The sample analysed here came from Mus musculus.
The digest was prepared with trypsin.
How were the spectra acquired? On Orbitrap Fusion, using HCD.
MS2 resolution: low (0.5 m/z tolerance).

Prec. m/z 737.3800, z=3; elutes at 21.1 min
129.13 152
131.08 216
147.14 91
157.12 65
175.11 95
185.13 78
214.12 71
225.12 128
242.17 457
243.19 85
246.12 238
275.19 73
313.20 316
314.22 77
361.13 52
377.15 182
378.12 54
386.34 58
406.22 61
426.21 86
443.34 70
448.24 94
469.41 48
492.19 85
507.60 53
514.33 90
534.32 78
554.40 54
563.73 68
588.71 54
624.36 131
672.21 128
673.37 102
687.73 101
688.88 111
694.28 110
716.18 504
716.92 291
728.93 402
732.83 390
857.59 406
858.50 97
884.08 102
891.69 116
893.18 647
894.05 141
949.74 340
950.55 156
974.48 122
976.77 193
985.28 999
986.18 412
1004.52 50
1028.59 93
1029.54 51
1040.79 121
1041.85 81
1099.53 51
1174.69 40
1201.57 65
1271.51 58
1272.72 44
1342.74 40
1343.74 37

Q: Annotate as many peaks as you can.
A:
985.28: y18++
893.18: y16++
242.17: b2
857.59: y15++
949.74: y17++
313.20: b3
129.13: y1-H2O
672.21: y12++
225.12: b2-NH3
891.69: y7
688.88: b19+++
884.08: y16-H2O++
1028.59: y8
147.14: y1
426.21: b4
534.32: y4
275.19: y2
214.12: a2
406.22: y3
1271.51: y11
1029.54: y8 M+1
1099.53: y9
469.41: a5
1342.74: y12
1343.74: y12 M+1

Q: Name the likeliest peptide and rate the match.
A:
1. LQALANEQAATAHEVEKMQK (0.99)

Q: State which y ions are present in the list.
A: y1, y2, y3, y4, y7, y8, y9, y11, y12, y15, y16, y17 and y18.

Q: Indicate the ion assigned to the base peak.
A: The peak at m/z 985.28 is y18++: the last 18 residues (ALANEQAATAHEVEKMQK), charge 2+.

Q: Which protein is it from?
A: Kinectin 1 (Ktn1, F8VQC7), residues 657 to 676.